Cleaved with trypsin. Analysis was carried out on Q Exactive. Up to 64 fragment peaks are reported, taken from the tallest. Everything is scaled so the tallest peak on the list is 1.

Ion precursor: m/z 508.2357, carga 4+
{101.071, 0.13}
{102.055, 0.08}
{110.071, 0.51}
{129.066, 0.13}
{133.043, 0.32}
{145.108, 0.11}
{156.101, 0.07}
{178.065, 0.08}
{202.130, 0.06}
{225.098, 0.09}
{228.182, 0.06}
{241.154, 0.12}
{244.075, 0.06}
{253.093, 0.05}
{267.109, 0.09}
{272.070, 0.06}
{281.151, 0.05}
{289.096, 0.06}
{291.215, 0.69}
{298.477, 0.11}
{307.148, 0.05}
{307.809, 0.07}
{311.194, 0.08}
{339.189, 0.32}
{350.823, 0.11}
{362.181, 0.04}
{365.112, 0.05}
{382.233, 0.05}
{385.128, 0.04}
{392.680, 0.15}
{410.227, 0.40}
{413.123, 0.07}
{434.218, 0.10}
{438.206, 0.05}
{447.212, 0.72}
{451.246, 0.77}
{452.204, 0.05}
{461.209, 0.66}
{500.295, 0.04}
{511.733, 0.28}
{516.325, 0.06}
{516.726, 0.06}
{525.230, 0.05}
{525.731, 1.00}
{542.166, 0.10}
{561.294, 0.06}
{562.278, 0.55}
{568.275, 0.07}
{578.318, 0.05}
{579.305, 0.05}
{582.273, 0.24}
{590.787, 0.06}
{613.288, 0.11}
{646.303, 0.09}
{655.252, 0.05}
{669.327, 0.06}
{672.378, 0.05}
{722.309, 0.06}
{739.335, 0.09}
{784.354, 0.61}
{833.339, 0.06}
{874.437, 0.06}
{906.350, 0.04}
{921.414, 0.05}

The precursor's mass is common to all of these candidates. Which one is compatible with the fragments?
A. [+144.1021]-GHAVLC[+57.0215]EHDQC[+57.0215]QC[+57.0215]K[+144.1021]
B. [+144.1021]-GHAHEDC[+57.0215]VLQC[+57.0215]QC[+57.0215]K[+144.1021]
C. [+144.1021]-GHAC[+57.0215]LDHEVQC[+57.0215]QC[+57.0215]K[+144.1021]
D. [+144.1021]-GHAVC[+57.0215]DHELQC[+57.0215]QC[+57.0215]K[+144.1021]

D

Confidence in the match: near certain
Ion assignments: 101.071 (immonium Q) | 102.055 (immonium E) | 110.071 (immonium H) | 133.043 (immonium C(cam)) | 145.108 (cleaved tag) | 202.130 (b1) | 225.098 (internal DH-CO) | 253.093 (internal DH) | 267.109 (internal HE) | 289.096 (internal QC[+57.0215]) | 291.215 (y1) | 307.809 (b7^3+) | 311.194 (a2) | 339.189 (b2) | 350.823 (b8^3+) | 382.233 (a3) | 392.680 (b6^2+) | 410.227 (b3) | 413.123 (internal C[+57.0215]DH) | 434.218 (y2-NH3) | 451.246 (y2) | 452.204 (b7-H2O^2+) | 461.209 (b7^2+) | 516.726 (b8-H2O^2+) | 525.731 (b8^2+) | 542.166 (internal C[+57.0215]DHE) | 561.294 (y3-H2O) | 562.278 (y3-NH3) | 579.305 (y3) | 582.273 (b9^2+) | 646.303 (b10^2+) | 669.327 (b5) | 722.309 (y4-NH3) | 739.335 (y4) | 784.354 (b6) | 921.414 (b7)